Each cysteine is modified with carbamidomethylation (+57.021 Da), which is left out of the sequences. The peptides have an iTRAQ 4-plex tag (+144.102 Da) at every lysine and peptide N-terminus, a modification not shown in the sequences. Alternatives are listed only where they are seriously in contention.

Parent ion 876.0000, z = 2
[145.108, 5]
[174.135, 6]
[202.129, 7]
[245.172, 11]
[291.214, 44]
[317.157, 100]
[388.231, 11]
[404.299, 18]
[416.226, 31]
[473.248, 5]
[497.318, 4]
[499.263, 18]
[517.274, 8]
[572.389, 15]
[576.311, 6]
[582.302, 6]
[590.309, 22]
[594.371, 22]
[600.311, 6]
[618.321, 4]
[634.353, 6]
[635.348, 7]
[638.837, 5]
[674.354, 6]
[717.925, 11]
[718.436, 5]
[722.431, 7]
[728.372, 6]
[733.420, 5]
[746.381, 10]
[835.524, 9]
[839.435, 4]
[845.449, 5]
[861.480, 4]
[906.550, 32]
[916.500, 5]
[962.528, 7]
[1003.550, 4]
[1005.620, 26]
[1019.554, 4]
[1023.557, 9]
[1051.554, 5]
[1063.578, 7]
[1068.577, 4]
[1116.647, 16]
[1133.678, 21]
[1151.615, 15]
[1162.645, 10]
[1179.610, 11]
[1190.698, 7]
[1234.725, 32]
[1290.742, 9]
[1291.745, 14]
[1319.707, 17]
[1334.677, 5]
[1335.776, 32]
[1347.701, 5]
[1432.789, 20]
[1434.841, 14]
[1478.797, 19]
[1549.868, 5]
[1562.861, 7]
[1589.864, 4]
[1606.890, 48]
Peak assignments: none
Sequences that fit: unidentified

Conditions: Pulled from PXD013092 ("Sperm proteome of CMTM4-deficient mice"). Organism: Mus musculus. Recorded for this sample: material: sperm; itraq mix: Cmtm4 knockout and wild type. The peptides result from digestion with trypsin. Instrument for these spectra: Q Exactive.